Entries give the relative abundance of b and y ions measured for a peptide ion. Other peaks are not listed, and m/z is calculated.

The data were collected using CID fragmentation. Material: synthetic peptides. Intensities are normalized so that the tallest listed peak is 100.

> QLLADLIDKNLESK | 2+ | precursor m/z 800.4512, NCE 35
-----
	productMz=234.145 intensity=12 label=y2
	productMz=242.150 intensity=3 label=b2
	productMz=355.234 intensity=14 label=b3
	productMz=363.187 intensity=6 label=y3
	productMz=417.222 intensity=1 label=y7^2
	productMz=426.271 intensity=5 label=b4
	productMz=473.764 intensity=1 label=y8^2
	productMz=476.271 intensity=5 label=y4
	productMz=530.306 intensity=22 label=y9^2
	productMz=541.298 intensity=10 label=b5
	productMz=587.819 intensity=9 label=y10^2
	productMz=590.314 intensity=22 label=y5
	productMz=619.361 intensity=3 label=b11^2
	productMz=623.338 intensity=12 label=y11^2
	productMz=654.382 intensity=14 label=b6
	productMz=679.880 intensity=56 label=y12^2
	productMz=718.409 intensity=100 label=y6
	productMz=727.398 intensity=10 label=b13^2
	productMz=736.422 intensity=11 label=y13^2
	productMz=767.466 intensity=20 label=b7
	productMz=833.436 intensity=57 label=y7
	productMz=882.493 intensity=29 label=b8
	productMz=946.520 intensity=46 label=y8
	productMz=1010.588 intensity=6 label=b9
	productMz=1059.604 intensity=55 label=y9
	productMz=1124.631 intensity=4 label=b10
	productMz=1174.631 intensity=39 label=y10
	productMz=1237.715 intensity=9 label=b11
	productMz=1245.668 intensity=37 label=y11
	productMz=1358.753 intensity=21 label=y12
	productMz=1366.758 intensity=37 label=b12
	productMz=1453.790 intensity=7 label=b13
	productMz=1471.837 intensity=2 label=y13
-----

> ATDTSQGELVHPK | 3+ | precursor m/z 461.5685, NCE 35
-----
	productMz=147.113 intensity=1 label=y1
	productMz=173.092 intensity=8 label=b2
	productMz=191.116 intensity=1 label=y3^2
	productMz=240.650 intensity=1 label=y4^2
	productMz=244.166 intensity=2 label=y2
	productMz=288.119 intensity=1 label=b3
	productMz=297.192 intensity=1 label=y5^2
	productMz=361.713 intensity=1 label=y6^2
	productMz=381.224 intensity=2 label=y3
	productMz=389.167 intensity=1 label=b4
	productMz=390.224 intensity=2 label=y7^2
	productMz=454.253 intensity=1 label=y8^2
	productMz=476.199 intensity=1 label=b5
	productMz=480.293 intensity=3 label=y4
	productMz=497.769 intensity=4 label=y9^2
	productMz=548.293 intensity=9 label=y10^2
	productMz=570.270 intensity=1 label=b11^2
	productMz=593.377 intensity=3 label=y5
	productMz=604.257 intensity=1 label=b6
	productMz=605.807 intensity=100 label=y11^2
	productMz=618.796 intensity=1 label=b12^2
	productMz=656.331 intensity=13 label=y12^2
	productMz=661.279 intensity=11 label=b7
	productMz=722.420 intensity=1 label=y6
	productMz=779.441 intensity=1 label=y7
	productMz=790.321 intensity=1 label=b8
	productMz=903.405 intensity=1 label=b9
	productMz=907.500 intensity=1 label=y8
	productMz=994.532 intensity=1 label=y9
	productMz=1002.474 intensity=1 label=b10
-----

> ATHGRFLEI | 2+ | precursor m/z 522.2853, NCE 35
-----
	productMz=173.092 intensity=1 label=b2
	productMz=261.145 intensity=1 label=y2
	productMz=262.140 intensity=1 label=b5^2
	productMz=310.151 intensity=4 label=b3
	productMz=335.675 intensity=1 label=b6^2
	productMz=339.203 intensity=1 label=y5^2
	productMz=367.172 intensity=1 label=b4
	productMz=374.229 intensity=1 label=y3
	productMz=392.217 intensity=9 label=b7^2
	productMz=436.243 intensity=100 label=y7^2
	productMz=456.738 intensity=83 label=b8^2
	productMz=486.767 intensity=9 label=y8^2
	productMz=521.297 intensity=1 label=y4
	productMz=670.342 intensity=2 label=b6
	productMz=677.398 intensity=1 label=y5
	productMz=734.420 intensity=19 label=y6
	productMz=783.426 intensity=12 label=b7
	productMz=871.478 intensity=4 label=y7
	productMz=912.469 intensity=7 label=b8
	productMz=972.526 intensity=1 label=y8
-----

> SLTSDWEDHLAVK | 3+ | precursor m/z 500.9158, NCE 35
-----
	productMz=147.113 intensity=1 label=y1
	productMz=159.113 intensity=1 label=y3^2
	productMz=201.123 intensity=7 label=b2
	productMz=246.181 intensity=1 label=y2
	productMz=284.184 intensity=1 label=y5^2
	productMz=302.171 intensity=1 label=b3
	productMz=317.218 intensity=1 label=y3
	productMz=341.698 intensity=1 label=y6^2
	productMz=389.203 intensity=1 label=b4
	productMz=406.219 intensity=1 label=y7^2
	productMz=430.302 intensity=1 label=y4
	productMz=499.259 intensity=1 label=y8^2
	productMz=536.223 intensity=1 label=b9^2
	productMz=556.772 intensity=2 label=y9^2
	productMz=567.361 intensity=1 label=y5
	productMz=600.288 intensity=6 label=y10^2
	productMz=628.283 intensity=1 label=b11^2
	productMz=650.812 intensity=100 label=y11^2
	productMz=677.817 intensity=1 label=b12^2
	productMz=682.388 intensity=1 label=y6
	productMz=690.309 intensity=5 label=b6
	productMz=707.354 intensity=1 label=y12^2
	productMz=811.431 intensity=1 label=y7
	productMz=819.352 intensity=1 label=b7
	productMz=934.379 intensity=1 label=b8
	productMz=997.510 intensity=1 label=y8
	productMz=1112.537 intensity=1 label=y9
	productMz=1199.569 intensity=1 label=y10
-----

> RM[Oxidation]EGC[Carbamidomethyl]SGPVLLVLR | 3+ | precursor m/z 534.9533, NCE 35
-----
	productMz=152.576 intensity=1 label=b2^2
	productMz=175.119 intensity=6 label=y1
	productMz=194.139 intensity=1 label=y3^2
	productMz=245.608 intensity=1 label=b4^2
	productMz=250.681 intensity=1 label=y4^2
	productMz=288.203 intensity=24 label=y2
	productMz=307.223 intensity=1 label=y5^2
	productMz=325.623 intensity=4 label=b5^2
	productMz=356.758 intensity=2 label=y6^2
	productMz=387.271 intensity=65 label=y3
	productMz=405.284 intensity=2 label=y7^2
	productMz=433.186 intensity=2 label=b3
	productMz=477.311 intensity=7 label=y9^2
	productMz=490.208 intensity=5 label=b4
	productMz=500.355 intensity=100 label=y4
	productMz=552.252 intensity=79 label=b10^2
	productMz=557.326 intensity=2 label=y10^2
	productMz=585.837 intensity=2 label=y11^2
	productMz=608.794 intensity=56 label=b11^2
	productMz=613.440 intensity=67 label=y5
	productMz=650.238 intensity=14 label=b5
	productMz=650.358 intensity=14 label=y12^2
	productMz=658.328 intensity=31 label=b12^2
	productMz=712.508 intensity=12 label=y6
	productMz=714.871 intensity=29 label=b13^2
	productMz=737.271 intensity=14 label=b6
	productMz=794.292 intensity=44 label=b7
	productMz=809.561 intensity=40 label=y7
	productMz=866.582 intensity=7 label=y8
	productMz=891.345 intensity=1 label=b8
	productMz=953.614 intensity=5 label=y9
	productMz=990.413 intensity=8 label=b9
	productMz=1103.497 intensity=1 label=b10
	productMz=1113.645 intensity=1 label=y10
	productMz=1170.666 intensity=1 label=y11
	productMz=1216.581 intensity=1 label=b11
-----

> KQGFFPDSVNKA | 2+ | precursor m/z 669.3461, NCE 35
-----
	productMz=218.150 intensity=8 label=y2
	productMz=257.161 intensity=8 label=b2
	productMz=314.182 intensity=2 label=b3
	productMz=317.164 intensity=1 label=y6^2
	productMz=332.193 intensity=19 label=y3
	productMz=353.190 intensity=2 label=b6^2
	productMz=365.690 intensity=2 label=y7^2
	productMz=431.261 intensity=5 label=y4
	productMz=439.224 intensity=2 label=y8^2
	productMz=454.219 intensity=1 label=b8^2
	productMz=461.251 intensity=22 label=b4
	productMz=503.753 intensity=2 label=b9^2
	productMz=512.759 intensity=1 label=y9^2
	productMz=518.293 intensity=97 label=y5
	productMz=541.269 intensity=1 label=y10^2
	productMz=560.775 intensity=4 label=b10^2
	productMz=605.299 intensity=38 label=y11^2
	productMz=608.319 intensity=88 label=b5
	productMz=633.320 intensity=6 label=y6
	productMz=705.372 intensity=4 label=b6
	productMz=730.373 intensity=97 label=y7
	productMz=820.399 intensity=100 label=b7
	productMz=877.441 intensity=45 label=y8
	productMz=907.431 intensity=13 label=b8
	productMz=1006.499 intensity=74 label=b9
	productMz=1024.510 intensity=9 label=y9
	productMz=1081.531 intensity=56 label=y10
	productMz=1120.542 intensity=58 label=b10
	productMz=1209.590 intensity=24 label=y11
	productMz=1248.637 intensity=1 label=b11
-----

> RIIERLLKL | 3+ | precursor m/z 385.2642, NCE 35
-----
	productMz=132.102 intensity=8 label=y1
	productMz=187.144 intensity=1 label=y3^2
	productMz=192.142 intensity=1 label=b3^2
	productMz=256.663 intensity=1 label=b4^2
	productMz=260.197 intensity=2 label=y2
	productMz=270.192 intensity=1 label=b2
	productMz=321.737 intensity=7 label=y5^2
	productMz=334.714 intensity=9 label=b5^2
	productMz=373.281 intensity=23 label=y3
	productMz=383.277 intensity=1 label=b3
	productMz=391.256 intensity=5 label=b6^2
	productMz=442.800 intensity=1 label=y7^2
	productMz=447.798 intensity=26 label=b7^2
	productMz=486.365 intensity=1 label=y4
	productMz=499.342 intensity=1 label=y8^2
	productMz=511.845 intensity=100 label=b8^2
	productMz=512.319 intensity=62 label=b4
	productMz=642.466 intensity=1 label=y5
	productMz=668.420 intensity=1 label=b5
	productMz=771.509 intensity=1 label=y6
	productMz=781.504 intensity=1 label=b6
	productMz=884.593 intensity=1 label=y7
	productMz=894.588 intensity=1 label=b7
-----

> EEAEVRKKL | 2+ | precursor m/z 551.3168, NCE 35
-----
	productMz=259.092 intensity=3 label=b2
	productMz=260.197 intensity=13 label=y2
	productMz=322.234 intensity=5 label=y5^2
	productMz=330.130 intensity=2 label=b3
	productMz=388.292 intensity=4 label=y3
	productMz=422.274 intensity=42 label=y7^2
	productMz=459.172 intensity=4 label=b4
	productMz=485.769 intensity=100 label=b8^2
	productMz=486.795 intensity=13 label=y8^2
	productMz=544.393 intensity=8 label=y4
	productMz=558.241 intensity=1 label=b5
	productMz=643.461 intensity=16 label=y5
	productMz=714.342 intensity=4 label=b6
	productMz=772.504 intensity=10 label=y6
	productMz=842.437 intensity=17 label=b7
	productMz=843.541 intensity=22 label=y7
	productMz=970.532 intensity=1 label=b8
-----

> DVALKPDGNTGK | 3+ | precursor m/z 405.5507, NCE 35
-----
	productMz=147.113 intensity=1 label=y1
	productMz=153.095 intensity=1 label=y3^2
	productMz=204.134 intensity=3 label=y2
	productMz=210.116 intensity=1 label=y4^2
	productMz=215.103 intensity=27 label=b2
	productMz=264.163 intensity=1 label=b5^2
	productMz=286.140 intensity=4 label=b3
	productMz=296.140 intensity=1 label=y6^2
	productMz=305.182 intensity=1 label=y3
	productMz=312.689 intensity=3 label=b6^2
	productMz=344.667 intensity=1 label=y7^2
	productMz=370.203 intensity=1 label=b7^2
	productMz=398.714 intensity=15 label=b8^2
	productMz=399.224 intensity=15 label=b4
	productMz=419.225 intensity=1 label=y4
	productMz=465.256 intensity=14 label=y9^2
	productMz=476.246 intensity=2 label=y5
	productMz=500.775 intensity=100 label=y10^2
	productMz=506.259 intensity=1 label=b10^2
	productMz=534.770 intensity=2 label=b11^2
	productMz=550.309 intensity=1 label=y11^2
	productMz=591.273 intensity=1 label=y6
	productMz=624.372 intensity=1 label=b6
	productMz=688.326 intensity=1 label=y7
	productMz=739.398 intensity=1 label=b7
	productMz=796.420 intensity=1 label=b8
	productMz=910.463 intensity=1 label=b9
-----

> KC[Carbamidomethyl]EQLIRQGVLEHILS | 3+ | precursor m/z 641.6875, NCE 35
-----
	productMz=219.134 intensity=4 label=y2
	productMz=235.142 intensity=1 label=y4^2
	productMz=289.133 intensity=1 label=b2
	productMz=330.163 intensity=1 label=b5^2
	productMz=332.218 intensity=1 label=y3
	productMz=356.205 intensity=1 label=y6^2
	productMz=418.175 intensity=2 label=b3
	productMz=434.250 intensity=1 label=y8^2
	productMz=464.755 intensity=1 label=b7^2
	productMz=469.277 intensity=4 label=y4
	productMz=498.280 intensity=1 label=y9^2
	productMz=528.785 intensity=3 label=b8^2
	productMz=546.234 intensity=1 label=b4
	productMz=557.295 intensity=2 label=b9^2
	productMz=576.330 intensity=6 label=y10^2
	productMz=598.320 intensity=8 label=y5
	productMz=606.830 intensity=88 label=b10^2
	productMz=632.872 intensity=20 label=y11^2
	productMz=659.318 intensity=1 label=b5
	productMz=663.372 intensity=6 label=b11^2
	productMz=689.414 intensity=2 label=y12^2
	productMz=711.404 intensity=2 label=y6
	productMz=727.893 intensity=47 label=b12^2
	productMz=753.444 intensity=3 label=y13^2
	productMz=772.402 intensity=3 label=b6
	productMz=796.422 intensity=100 label=b13^2
	productMz=810.472 intensity=2 label=y7
	productMz=817.965 intensity=3 label=y14^2
	productMz=852.964 intensity=51 label=b14^2
	productMz=867.493 intensity=1 label=y8
	productMz=897.980 intensity=37 label=y15^2
	productMz=909.506 intensity=13 label=b15^2
	productMz=928.503 intensity=1 label=b7
	productMz=995.552 intensity=1 label=y9
	productMz=1056.562 intensity=1 label=b8
	productMz=1113.583 intensity=1 label=b9
	productMz=1151.653 intensity=1 label=y10
	productMz=1212.652 intensity=1 label=b10
	productMz=1264.737 intensity=1 label=y11
	productMz=1325.736 intensity=1 label=b11
	productMz=1377.821 intensity=1 label=y12
	productMz=1454.778 intensity=1 label=b12
	productMz=1505.880 intensity=1 label=y13
-----

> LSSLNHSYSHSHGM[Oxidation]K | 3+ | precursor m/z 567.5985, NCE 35
-----
	productMz=176.088 intensity=1 label=y3^2
	productMz=201.123 intensity=6 label=b2
	productMz=244.618 intensity=1 label=y4^2
	productMz=288.134 intensity=2 label=y5^2
	productMz=288.155 intensity=2 label=b3
	productMz=294.148 intensity=1 label=y2
	productMz=351.170 intensity=2 label=y3
	productMz=356.663 intensity=2 label=y6^2
	productMz=370.190 intensity=1 label=b7^2
	productMz=400.179 intensity=2 label=y7^2
	productMz=401.239 intensity=1 label=b4
	productMz=451.722 intensity=1 label=b8^2
	productMz=481.711 intensity=2 label=y8^2
	productMz=488.229 intensity=4 label=y4
	productMz=495.238 intensity=28 label=b9^2
	productMz=515.282 intensity=2 label=b5
	productMz=525.227 intensity=9 label=y9^2
	productMz=563.767 intensity=1 label=b10^2
	productMz=575.261 intensity=6 label=y5
	productMz=593.757 intensity=11 label=y10^2
	productMz=607.283 intensity=5 label=b11^2
	productMz=650.778 intensity=22 label=y11^2
	productMz=652.341 intensity=3 label=b6
	productMz=675.813 intensity=5 label=b12^2
	productMz=704.324 intensity=3 label=b13^2
	productMz=707.320 intensity=8 label=y12^2
	productMz=712.320 intensity=2 label=y6
	productMz=739.373 intensity=1 label=b7
	productMz=750.836 intensity=100 label=y13^2
	productMz=777.841 intensity=8 label=b14^2
	productMz=794.352 intensity=38 label=y14^2
	productMz=799.352 intensity=9 label=y7
	productMz=902.437 intensity=1 label=b8
	productMz=962.415 intensity=1 label=y8
	productMz=989.469 intensity=1 label=b9
	productMz=1049.447 intensity=2 label=y9
	productMz=1126.528 intensity=1 label=b10
	productMz=1186.506 intensity=1 label=y10
	productMz=1213.560 intensity=1 label=b11
-----

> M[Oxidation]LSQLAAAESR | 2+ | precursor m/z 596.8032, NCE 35
-----
	productMz=175.119 intensity=1 label=y1
	productMz=261.127 intensity=35 label=b2
	productMz=262.151 intensity=28 label=y2
	productMz=267.138 intensity=1 label=y5^2
	productMz=348.159 intensity=11 label=b3
	productMz=359.198 intensity=1 label=y7^2
	productMz=391.194 intensity=32 label=y3
	productMz=423.227 intensity=1 label=y8^2
	productMz=462.231 intensity=53 label=y4
	productMz=466.743 intensity=2 label=y9^2
	productMz=476.217 intensity=13 label=b4
	productMz=523.285 intensity=1 label=y10^2
	productMz=533.268 intensity=68 label=y5
	productMz=589.301 intensity=30 label=b5
	productMz=604.305 intensity=73 label=y6
	productMz=660.339 intensity=23 label=b6
	productMz=717.389 intensity=41 label=y7
	productMz=731.376 intensity=26 label=b7
	productMz=802.413 intensity=19 label=b8
	productMz=845.448 intensity=40 label=y8
	productMz=931.455 intensity=16 label=b9
	productMz=932.480 intensity=100 label=y9
	productMz=1018.487 intensity=3 label=b10
	productMz=1045.564 intensity=3 label=y10
-----

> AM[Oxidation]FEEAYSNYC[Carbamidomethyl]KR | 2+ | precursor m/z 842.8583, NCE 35
-----
	productMz=303.214 intensity=4 label=y2
	productMz=366.148 intensity=7 label=b3
	productMz=414.195 intensity=3 label=y6^2
	productMz=463.245 intensity=16 label=y3
	productMz=495.191 intensity=9 label=b4
	productMz=531.245 intensity=2 label=y8^2
	productMz=595.767 intensity=13 label=y9^2
	productMz=624.233 intensity=8 label=b5
	productMz=626.308 intensity=24 label=y4
	productMz=660.288 intensity=12 label=y10^2
	productMz=695.271 intensity=13 label=b6
	productMz=733.822 intensity=93 label=y11^2
	productMz=740.351 intensity=32 label=y5
	productMz=807.340 intensity=15 label=y12^2
	productMz=827.383 intensity=94 label=y6
	productMz=858.334 intensity=5 label=b7
	productMz=945.366 intensity=2 label=b8
	productMz=990.446 intensity=100 label=y7
	productMz=1059.409 intensity=2 label=b9
	productMz=1061.483 intensity=80 label=y8
	productMz=1190.526 intensity=58 label=y9
	productMz=1222.472 intensity=5 label=b10
	productMz=1319.568 intensity=21 label=y10
	productMz=1382.503 intensity=2 label=b11
	productMz=1466.637 intensity=25 label=y11
	productMz=1510.598 intensity=4 label=b12
	productMz=1613.672 intensity=1 label=y12
-----

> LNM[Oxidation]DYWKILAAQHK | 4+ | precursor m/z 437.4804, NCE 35
-----
	productMz=138.082 intensity=1 label=y3^3
	productMz=142.589 intensity=1 label=y2^2
	productMz=147.113 intensity=6 label=y1
	productMz=185.440 intensity=4 label=y5^3
	productMz=206.619 intensity=2 label=y3^2
	productMz=223.134 intensity=2 label=y6^3
	productMz=228.134 intensity=12 label=b2
	productMz=242.137 intensity=16 label=y4^2
	productMz=277.656 intensity=11 label=y5^2
	productMz=284.172 intensity=11 label=y2
	productMz=303.527 intensity=4 label=y8^3
	productMz=334.198 intensity=12 label=y6^2
	productMz=365.554 intensity=9 label=y9^3
	productMz=375.170 intensity=6 label=b3
	productMz=390.740 intensity=25 label=y7^2
	productMz=412.230 intensity=16 label=y3
	productMz=454.787 intensity=18 label=y8^2
	productMz=458.251 intensity=12 label=y11^3
	productMz=483.267 intensity=49 label=y4
	productMz=484.221 intensity=24 label=b7^2
	productMz=490.197 intensity=35 label=b4
	productMz=507.262 intensity=100 label=y12^3
	productMz=540.763 intensity=64 label=b8^2
	productMz=547.827 intensity=28 label=y9^2
	productMz=554.305 intensity=52 label=y5
	productMz=597.305 intensity=7 label=b9^2
	productMz=629.359 intensity=10 label=y10^2
	productMz=632.823 intensity=4 label=b10^2
	productMz=653.260 intensity=4 label=b5
	productMz=667.389 intensity=18 label=y6
	productMz=668.342 intensity=6 label=b11^2
	productMz=686.872 intensity=30 label=y11^2
	productMz=732.371 intensity=1 label=b12^2
	productMz=760.390 intensity=6 label=y12^2
	productMz=780.473 intensity=4 label=y7
	productMz=817.411 intensity=1 label=y13^2
	productMz=839.339 intensity=5 label=b6
	productMz=908.568 intensity=1 label=y8
	productMz=967.434 intensity=6 label=b7
	productMz=1080.518 intensity=1 label=b8
	productMz=1094.647 intensity=1 label=y9
	productMz=1193.602 intensity=1 label=b9
	productMz=1264.639 intensity=1 label=b10
-----